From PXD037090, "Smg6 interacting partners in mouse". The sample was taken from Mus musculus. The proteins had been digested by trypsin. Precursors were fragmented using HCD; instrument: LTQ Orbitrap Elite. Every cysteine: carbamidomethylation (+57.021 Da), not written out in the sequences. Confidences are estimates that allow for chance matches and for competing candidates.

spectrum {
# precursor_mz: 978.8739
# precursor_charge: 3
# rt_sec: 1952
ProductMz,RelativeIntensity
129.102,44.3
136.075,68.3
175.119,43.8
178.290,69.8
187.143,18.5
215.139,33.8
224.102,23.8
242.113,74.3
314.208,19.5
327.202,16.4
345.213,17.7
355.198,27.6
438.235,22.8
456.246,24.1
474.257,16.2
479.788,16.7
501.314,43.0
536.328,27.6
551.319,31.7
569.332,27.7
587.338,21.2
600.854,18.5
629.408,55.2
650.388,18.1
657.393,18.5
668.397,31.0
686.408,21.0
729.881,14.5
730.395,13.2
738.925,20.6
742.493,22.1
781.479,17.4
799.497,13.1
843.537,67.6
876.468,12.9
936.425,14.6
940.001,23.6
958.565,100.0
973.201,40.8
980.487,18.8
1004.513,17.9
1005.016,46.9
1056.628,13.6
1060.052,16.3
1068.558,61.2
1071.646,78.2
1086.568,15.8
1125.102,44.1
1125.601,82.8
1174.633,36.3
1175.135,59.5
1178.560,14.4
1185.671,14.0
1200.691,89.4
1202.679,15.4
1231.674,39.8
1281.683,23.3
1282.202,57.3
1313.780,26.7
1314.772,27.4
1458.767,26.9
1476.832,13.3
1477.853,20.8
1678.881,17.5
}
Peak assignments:
136.075,imm Y
175.119,y1
187.143,internal TI-CO
215.139,internal TI
242.113,b3-H2O
314.208,internal TLV
327.202,internal NLV
355.198,b4-H2O
456.246,b5-H2O
474.257,b5
479.788,y8(2+)
501.314,y4
536.328,y9(2+)
569.332,b6-H2O
587.338,b6
600.854,y10(2+)
629.408,y5
657.393,y11(2+)
668.397,b7-H2O
686.408,b7
729.881,b14(2+)
738.925,y12(2+)
742.493,y6
781.479,b8-H2O
799.497,b8
843.537,y7
940.001,y16(2+)
958.565,y8
973.201,parent-NH3(3+)
1004.513,y17(2+)
1056.628,b10
1060.052,y18-NH3(2+)
1068.558,y18(2+)
1071.646,y9
1125.102,y19(2+)
1125.601,y19(2+) isotope
1174.633,y20(2+)
1175.135,y20(2+) isotope
1185.671,b11
1200.691,y10
1313.780,y11
1314.772,y11 isotope
1458.767,b14
1476.832,y12
1678.881,y14
Assignment: GTTITLVLKEEASDYLELDTIKNLVR (prob. 99%)
Chemical formula: C130H220N32O44
Intensity explained: 75%
From protein: Endoplasmin (Hsp90b1, P08113)
Position in protein: 244-269
Taxon: Mus musculus
Observed mass: 2933.600 Da
Order not fixed by the main ion series: G1-T5, S13-D14, N23-V25